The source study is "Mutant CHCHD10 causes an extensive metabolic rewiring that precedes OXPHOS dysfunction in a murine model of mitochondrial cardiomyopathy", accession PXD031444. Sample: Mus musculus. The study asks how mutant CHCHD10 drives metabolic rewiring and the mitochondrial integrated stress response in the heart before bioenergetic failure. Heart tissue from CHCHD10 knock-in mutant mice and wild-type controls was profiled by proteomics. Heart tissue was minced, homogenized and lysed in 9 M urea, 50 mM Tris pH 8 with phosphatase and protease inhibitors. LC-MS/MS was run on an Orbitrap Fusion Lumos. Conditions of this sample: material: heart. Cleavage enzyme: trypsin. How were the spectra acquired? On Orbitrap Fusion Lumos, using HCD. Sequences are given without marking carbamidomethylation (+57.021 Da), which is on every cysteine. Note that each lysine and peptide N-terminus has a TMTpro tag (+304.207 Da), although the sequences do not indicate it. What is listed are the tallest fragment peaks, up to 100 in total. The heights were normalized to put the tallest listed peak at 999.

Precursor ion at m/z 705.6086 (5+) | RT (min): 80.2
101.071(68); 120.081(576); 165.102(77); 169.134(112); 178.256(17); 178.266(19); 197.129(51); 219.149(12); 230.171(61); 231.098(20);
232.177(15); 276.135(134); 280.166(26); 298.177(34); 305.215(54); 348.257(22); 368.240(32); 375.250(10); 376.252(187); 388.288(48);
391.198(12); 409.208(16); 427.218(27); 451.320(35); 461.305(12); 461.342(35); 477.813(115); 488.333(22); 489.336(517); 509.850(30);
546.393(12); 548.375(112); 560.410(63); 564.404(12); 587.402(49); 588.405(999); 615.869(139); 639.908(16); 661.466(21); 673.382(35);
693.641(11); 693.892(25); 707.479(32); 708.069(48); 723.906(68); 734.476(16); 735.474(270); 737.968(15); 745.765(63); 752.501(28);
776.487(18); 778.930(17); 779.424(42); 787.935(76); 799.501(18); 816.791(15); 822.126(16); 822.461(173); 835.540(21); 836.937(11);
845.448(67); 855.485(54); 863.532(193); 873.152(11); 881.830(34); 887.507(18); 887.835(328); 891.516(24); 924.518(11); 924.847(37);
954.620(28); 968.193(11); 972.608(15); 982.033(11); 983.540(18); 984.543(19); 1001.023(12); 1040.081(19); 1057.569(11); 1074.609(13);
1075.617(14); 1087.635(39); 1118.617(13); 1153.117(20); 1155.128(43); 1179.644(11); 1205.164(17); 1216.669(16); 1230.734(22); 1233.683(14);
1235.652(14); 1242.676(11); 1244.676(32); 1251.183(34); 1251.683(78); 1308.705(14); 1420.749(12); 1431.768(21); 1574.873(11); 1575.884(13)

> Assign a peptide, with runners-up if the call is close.
ALVFQPVTELKDQTDFEHRIPK
Probability: 99%

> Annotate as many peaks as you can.
451.320 y1, 548.375 y2, 954.620 y5, 477.813 y5++, 1230.734 y7, 615.869 y7++, 673.382 y8++, 723.906 y9++, 1574.873 y10, 787.935 y10++, 845.448 y11++, 708.069 y12+++, 745.765 y13+++, 822.461 y15+++, 855.485 y16+++, 887.835 y17+++, 376.252 b1, 489.336 b2, 588.405 b3, 735.474 b4, 863.532 b5, 778.930 y10-H2O++, 779.424 y10-NH3++, 836.937 y11-NH3++, 348.257 a1, 461.342 a2, 560.410 a3, 707.479 a4, 835.540 a5, 169.134 internal PV-CO, 197.129 internal PV, 231.098 internal TE, 276.135 internal FQ, 280.166 internal PVT-H2O, 298.177 internal PVT, 427.218 internal PVTE, 546.393 internal LK, 776.487 internal TELK, 972.608 internal PVTELK, 101.071 imm Q, 120.081 imm F, 305.215 tag ion, 1575.884 y10 13C

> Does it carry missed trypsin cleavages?
Uncut after K11 and R19; total 2.

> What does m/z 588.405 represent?
m/z 588.405 is assigned as b3, that is, the first 3 residues (ALV), charge 1+.

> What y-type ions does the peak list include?
y1, y2, y5, y7, y8, y9, y10, y11, y12, y13, y15, y16 and y17.